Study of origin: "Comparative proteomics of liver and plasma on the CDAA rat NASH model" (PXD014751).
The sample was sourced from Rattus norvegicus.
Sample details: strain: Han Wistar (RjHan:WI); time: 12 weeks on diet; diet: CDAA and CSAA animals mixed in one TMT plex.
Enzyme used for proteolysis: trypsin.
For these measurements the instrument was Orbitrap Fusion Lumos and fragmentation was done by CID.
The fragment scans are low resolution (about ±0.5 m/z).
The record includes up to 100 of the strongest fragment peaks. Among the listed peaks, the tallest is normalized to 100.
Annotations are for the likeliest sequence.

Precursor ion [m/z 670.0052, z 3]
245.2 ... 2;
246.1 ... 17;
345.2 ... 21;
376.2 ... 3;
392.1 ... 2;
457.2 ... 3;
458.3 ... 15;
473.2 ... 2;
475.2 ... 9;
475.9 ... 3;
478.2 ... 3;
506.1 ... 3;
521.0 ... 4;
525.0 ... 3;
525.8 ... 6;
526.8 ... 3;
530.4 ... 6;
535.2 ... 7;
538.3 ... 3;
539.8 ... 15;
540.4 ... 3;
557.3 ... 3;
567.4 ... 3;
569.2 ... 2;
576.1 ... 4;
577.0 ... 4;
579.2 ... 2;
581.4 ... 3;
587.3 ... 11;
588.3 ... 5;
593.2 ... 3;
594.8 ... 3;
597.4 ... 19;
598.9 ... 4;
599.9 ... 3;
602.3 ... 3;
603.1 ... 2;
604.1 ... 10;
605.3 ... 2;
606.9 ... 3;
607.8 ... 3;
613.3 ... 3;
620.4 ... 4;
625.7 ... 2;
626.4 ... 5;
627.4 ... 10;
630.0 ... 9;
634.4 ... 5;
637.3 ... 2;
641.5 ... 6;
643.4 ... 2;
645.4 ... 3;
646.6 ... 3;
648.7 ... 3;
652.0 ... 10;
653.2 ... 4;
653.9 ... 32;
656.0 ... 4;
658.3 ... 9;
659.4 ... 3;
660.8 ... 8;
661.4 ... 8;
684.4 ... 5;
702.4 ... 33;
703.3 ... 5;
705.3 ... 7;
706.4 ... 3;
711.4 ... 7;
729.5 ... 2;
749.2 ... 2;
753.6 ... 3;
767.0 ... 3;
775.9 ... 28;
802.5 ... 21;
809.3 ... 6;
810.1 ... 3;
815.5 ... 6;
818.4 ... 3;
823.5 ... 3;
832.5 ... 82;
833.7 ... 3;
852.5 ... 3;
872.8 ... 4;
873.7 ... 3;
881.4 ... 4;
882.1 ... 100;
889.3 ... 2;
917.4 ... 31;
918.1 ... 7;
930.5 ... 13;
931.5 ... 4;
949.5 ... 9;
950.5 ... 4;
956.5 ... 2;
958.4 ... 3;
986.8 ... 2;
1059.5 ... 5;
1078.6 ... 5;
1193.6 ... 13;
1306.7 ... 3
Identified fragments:
246.1,y(2) +AR
345.2,y(3) +V
458.3,y(4) +I
587.3,y(5) +E
702.4,y(6) +D
815.5,y(7) +L
930.5,y(8) +D
1059.5,y(9) +E
604.1,y(10)²⁺ +F
802.5,b(5)
949.5,b(6) +F
475.2,b(6)²⁺
1078.6,b(7) +E
539.8,b(7)²⁺
1193.6,b(8) +D
597.4,b(8)²⁺
1306.7,b(9) +L
653.9,b(9)²⁺
775.9,b(11)²⁺ +DE
832.5,b(12)²⁺ +I
882.1,b(13)²⁺ +V
917.4,b(14)²⁺ +A
684.4,y(6)-H2O
703.3,y(6) 13C
950.5,b(6) 13C
Candidates:
  [+229.1629]-INSEEFEDLDEIVAR - 99%
Molecular formula: C84[13C]4H139N20[15N]O32 | Intensity explained: 64% | Backbone bonds with an ion: 10 of 14 | Order not fixed by the main ion series: I1-E5